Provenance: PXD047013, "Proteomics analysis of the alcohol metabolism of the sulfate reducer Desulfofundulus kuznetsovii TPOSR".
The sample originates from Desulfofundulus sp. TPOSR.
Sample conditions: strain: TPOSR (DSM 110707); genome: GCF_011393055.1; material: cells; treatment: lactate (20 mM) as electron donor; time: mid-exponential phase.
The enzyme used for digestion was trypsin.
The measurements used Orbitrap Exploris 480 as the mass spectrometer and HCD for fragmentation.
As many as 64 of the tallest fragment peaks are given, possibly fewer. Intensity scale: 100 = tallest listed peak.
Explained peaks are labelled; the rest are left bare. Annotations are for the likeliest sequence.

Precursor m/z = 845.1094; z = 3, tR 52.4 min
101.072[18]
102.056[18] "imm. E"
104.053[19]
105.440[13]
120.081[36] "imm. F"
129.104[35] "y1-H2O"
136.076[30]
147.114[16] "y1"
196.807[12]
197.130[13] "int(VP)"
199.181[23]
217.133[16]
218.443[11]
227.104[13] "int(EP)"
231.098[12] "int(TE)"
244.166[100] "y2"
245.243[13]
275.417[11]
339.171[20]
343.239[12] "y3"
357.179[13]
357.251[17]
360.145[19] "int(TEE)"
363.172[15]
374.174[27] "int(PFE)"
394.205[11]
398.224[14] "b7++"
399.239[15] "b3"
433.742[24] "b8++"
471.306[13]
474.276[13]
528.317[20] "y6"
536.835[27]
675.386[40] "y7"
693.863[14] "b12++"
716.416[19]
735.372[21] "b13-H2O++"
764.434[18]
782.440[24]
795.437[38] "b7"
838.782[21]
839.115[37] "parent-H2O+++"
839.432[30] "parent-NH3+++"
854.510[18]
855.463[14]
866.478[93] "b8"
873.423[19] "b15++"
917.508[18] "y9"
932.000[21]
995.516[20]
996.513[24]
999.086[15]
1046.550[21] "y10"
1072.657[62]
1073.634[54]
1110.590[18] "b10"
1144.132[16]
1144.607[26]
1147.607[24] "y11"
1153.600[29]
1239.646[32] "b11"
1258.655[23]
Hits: {"RLEPLADAPFEFTEEIFGGAVPK": "very strong, 99%"}
Theoretical neutral mass: 2532.2900 Da
Error: +6.4 ppm
Bond coverage: 14 of 22
From protein: Elongation factor G (SAMN02745219_00901, A0A1M6DGA6)
Location: 488-510
Precursor neutral mass: 2532.306 Da
Order not fixed by the main ion series: R1-E3, P4-D7, P9-F10, G18-A20